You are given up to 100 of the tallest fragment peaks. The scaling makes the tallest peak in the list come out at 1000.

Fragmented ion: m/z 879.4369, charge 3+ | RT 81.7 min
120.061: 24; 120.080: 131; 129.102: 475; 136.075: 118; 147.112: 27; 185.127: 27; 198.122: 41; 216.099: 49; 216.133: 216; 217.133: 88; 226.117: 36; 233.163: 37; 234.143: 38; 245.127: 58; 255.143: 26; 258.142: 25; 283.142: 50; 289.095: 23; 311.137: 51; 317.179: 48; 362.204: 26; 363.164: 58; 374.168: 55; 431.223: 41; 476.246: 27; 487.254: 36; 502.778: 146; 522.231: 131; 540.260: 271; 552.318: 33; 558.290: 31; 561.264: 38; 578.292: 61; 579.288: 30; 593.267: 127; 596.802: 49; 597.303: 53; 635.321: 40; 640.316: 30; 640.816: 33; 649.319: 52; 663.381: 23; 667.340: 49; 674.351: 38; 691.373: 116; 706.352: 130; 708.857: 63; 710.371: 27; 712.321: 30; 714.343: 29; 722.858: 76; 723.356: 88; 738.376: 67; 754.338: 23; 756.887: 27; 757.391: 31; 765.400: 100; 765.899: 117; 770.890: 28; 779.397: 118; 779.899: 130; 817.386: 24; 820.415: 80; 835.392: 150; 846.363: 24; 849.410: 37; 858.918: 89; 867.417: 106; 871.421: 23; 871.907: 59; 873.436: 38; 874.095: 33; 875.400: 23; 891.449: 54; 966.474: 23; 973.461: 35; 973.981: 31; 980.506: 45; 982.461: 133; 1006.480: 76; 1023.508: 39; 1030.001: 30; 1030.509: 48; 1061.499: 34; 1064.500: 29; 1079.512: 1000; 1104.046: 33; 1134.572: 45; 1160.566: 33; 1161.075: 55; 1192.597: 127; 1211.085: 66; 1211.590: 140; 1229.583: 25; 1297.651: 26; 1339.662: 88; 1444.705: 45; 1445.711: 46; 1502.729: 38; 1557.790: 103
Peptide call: SKTNFIEADKYFLPFELAC(cam)QSK
Assignment confidence: almost certain, 99%
Also possible: n/a
Modified residues: carbamidomethylation on C19; Formula: C121H182N28O36S; Precursor error: -3.9 ppm; Share of listed intensity explained: 79%; Cleavages seen: 20 of 21; From protein: Brefeldin A-inhibited guanine nucleotide-exchange protein 1 (ARFGEF1, Q9Y6D6); Protein positions: 70-91; Organism: Homo sapiens; Precursor neutral mass: 2635.289 Da; Stretches of unproven order: S1-K2
Fragment assignments: 120.08 = F immonium, 129.10 = y1-H2O, 136.08 = Y immonium, 147.11 = y1, 185.13 = internal LA, 198.12 = b2-H2O, 216.10 = internal TN, 216.13 = b2, 217.13 = internal PF-CO, 234.14 = y2, 245.13 = internal PF, 283.14 = internal YF-CO, 289.10 = internal C(cam)Q, 311.14 = internal YF, 317.18 = b3, 362.20 = y3, 363.16 = internal TNF, 374.17 = internal PFE, 431.22 = b4, 476.25 = internal TNFI, 487.25 = internal LPFE, 522.23 = y4, 540.26 = y9++, 552.32 = internal KYFL, 558.29 = internal PFELA, 561.26 = b5-NH3, 578.29 = b5, 593.27 = y5, 596.80 = y10++, 597.30 = y10++ iso1, 640.32 = b11-H2O++, 640.82 = b11-H2O++ iso1, 649.32 = b11++, 663.38 = a6, 674.35 = b6-NH3, 691.37 = b6, 706.35 = y6, 714.34 = b12-NH3++, 722.86 = b12++, 723.36 = b12++ iso1, 770.89 = b13-NH3++, 779.40 = b13++, 779.90 = b13++ iso1, 817.39 = y7-H2O, 820.42 = b7, 835.39 = y7, 891.45 = b8, 973.46 = y16++, 982.46 = y8, 1006.48 = b9, 1030.00 = y17++, 1030.51 = y17++ iso1, 1061.50 = y9-H2O, 1079.51 = y9, 1134.57 = b10, 1160.57 = y19++, 1161.08 = y19++ iso1, 1192.60 = y10, 1211.09 = y20++, 1211.59 = y20++ iso1, 1339.66 = y11, 1444.71 = b12, 1445.71 = b12 iso1, 1502.73 = y12, 1557.79 = b13

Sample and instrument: Species sampled: Homo sapiens. Sample details: extract: whole proteome; method: triplex SILAC (light/medium/heavy), basic reversed-phase fractionation, Q Exactive; silac mix: light lenalidomide 1 uM, medium lenalidomide 10 uM, heavy DMSO; fraction: 23. The sample was digested using trypsin. Dissociation method: HCD.